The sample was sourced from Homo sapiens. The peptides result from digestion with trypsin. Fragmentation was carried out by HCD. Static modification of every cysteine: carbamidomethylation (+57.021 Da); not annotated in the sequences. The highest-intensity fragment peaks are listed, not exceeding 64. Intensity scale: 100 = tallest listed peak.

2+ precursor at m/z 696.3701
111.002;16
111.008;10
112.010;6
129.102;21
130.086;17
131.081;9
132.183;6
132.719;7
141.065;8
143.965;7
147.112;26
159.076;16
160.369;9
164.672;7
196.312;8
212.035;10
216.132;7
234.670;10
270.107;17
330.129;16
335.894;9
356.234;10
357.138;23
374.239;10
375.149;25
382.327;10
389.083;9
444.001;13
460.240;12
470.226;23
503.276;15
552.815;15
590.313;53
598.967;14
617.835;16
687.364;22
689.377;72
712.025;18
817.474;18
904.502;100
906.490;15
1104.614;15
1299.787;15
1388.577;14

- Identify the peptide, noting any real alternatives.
  GTESISKVSEQVK
Conf.: near certain

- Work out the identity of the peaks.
  y1-H2O = 129.102; y1-NH3 = 130.086; a2 = 131.081; b2-H2O = 141.065; y1 = 147.112; b2 = 159.076; int(SK) = 216.132; b3-H2O = 270.107; b4-H2O = 357.138; y3 = 374.239; b4 = 375.149; b5-H2O = 470.226; y4 = 503.276; y10^2 = 552.815; y5 = 590.313; precursor-H2O^2 = 687.364; y6 = 689.377; y7 = 817.474; y8 = 904.502; y10 = 1104.614

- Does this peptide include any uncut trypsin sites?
  The number of missed sites is 1: after K7.

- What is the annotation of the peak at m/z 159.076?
  For m/z 159.076, the assignment is b2: the first 2 residues (GT), charge 1+.